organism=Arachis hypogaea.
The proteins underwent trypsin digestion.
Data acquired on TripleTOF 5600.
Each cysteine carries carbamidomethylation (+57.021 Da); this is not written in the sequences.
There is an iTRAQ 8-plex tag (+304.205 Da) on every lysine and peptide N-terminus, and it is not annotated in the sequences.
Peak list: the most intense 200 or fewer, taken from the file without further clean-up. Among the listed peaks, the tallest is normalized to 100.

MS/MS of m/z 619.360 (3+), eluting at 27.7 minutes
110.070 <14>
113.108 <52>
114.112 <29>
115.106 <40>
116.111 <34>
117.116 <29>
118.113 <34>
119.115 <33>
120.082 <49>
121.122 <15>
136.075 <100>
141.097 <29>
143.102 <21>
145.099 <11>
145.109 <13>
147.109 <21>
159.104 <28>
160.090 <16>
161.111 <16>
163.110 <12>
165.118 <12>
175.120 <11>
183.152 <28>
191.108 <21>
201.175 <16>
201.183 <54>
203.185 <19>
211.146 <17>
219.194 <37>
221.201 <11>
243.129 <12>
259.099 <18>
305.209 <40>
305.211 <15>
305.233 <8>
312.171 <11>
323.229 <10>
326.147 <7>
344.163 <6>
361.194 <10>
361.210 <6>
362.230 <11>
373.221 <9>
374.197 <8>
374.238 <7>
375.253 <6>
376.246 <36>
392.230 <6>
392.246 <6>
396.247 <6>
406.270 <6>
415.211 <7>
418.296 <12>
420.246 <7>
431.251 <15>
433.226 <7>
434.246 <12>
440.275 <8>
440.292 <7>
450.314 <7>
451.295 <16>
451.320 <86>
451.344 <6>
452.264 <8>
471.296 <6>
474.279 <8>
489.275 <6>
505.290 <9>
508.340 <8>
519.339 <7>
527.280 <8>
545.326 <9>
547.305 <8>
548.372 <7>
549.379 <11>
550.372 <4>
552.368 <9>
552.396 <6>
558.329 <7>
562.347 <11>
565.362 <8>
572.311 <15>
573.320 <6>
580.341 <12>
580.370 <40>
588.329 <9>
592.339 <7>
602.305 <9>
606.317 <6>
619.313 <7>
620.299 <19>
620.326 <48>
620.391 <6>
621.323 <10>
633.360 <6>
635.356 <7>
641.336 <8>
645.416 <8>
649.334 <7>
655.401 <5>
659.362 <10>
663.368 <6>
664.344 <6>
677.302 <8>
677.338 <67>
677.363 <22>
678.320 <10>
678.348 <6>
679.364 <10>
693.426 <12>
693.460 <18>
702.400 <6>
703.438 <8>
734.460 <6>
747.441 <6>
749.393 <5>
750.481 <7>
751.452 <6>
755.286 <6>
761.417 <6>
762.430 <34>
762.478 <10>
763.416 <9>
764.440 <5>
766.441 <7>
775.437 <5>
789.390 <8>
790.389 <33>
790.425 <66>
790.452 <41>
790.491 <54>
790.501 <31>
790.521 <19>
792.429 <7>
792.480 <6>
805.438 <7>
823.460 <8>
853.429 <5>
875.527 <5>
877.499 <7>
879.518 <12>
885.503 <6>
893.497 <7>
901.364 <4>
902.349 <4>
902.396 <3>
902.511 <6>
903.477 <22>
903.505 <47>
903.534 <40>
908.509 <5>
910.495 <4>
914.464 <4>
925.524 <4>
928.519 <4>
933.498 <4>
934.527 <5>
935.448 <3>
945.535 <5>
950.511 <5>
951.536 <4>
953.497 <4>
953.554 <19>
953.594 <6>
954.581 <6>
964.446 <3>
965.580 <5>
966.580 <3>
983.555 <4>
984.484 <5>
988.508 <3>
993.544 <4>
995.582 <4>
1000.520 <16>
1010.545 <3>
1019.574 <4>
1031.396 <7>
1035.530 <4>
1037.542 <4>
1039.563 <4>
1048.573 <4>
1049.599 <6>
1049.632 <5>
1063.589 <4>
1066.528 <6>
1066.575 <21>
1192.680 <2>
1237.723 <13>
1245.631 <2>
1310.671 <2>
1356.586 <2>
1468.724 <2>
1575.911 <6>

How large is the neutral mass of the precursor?
1855.058 Da. Working: subtract the proton mass 1.00728 from the m/z, then multiply by 3.

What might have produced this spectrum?
AEDGILYPLEK
How sure: 99%

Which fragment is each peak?
113.108 [reporter ion], 114.112 [reporter ion], 115.106 [reporter ion], 116.111 [reporter ion], 117.116 [reporter ion], 118.113 [reporter ion], 119.115 [reporter ion], 121.122 [reporter ion], 136.075 [Imm-Y], 305.211 [whole tag], 376.246 [b1], 451.320 [y1], 505.290 [b2], 562.347 [y2-H2O], 580.370 [y2], 602.305 [b3-H2O], 677.338 [b4], 762.430 [a5], 790.425 [b5], 790.501 [y4], 885.503 [b6-H2O], 903.505 [b6], 953.554 [y5], 1048.573 [b7-H2O], 1049.632 [y6-NH3], 1066.575 [b7]

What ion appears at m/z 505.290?
The peak at m/z 505.290 is the ion b2, which here means the first 2 residues (AE), charge 1+.

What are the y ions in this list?
y1, y2, y4 and y5.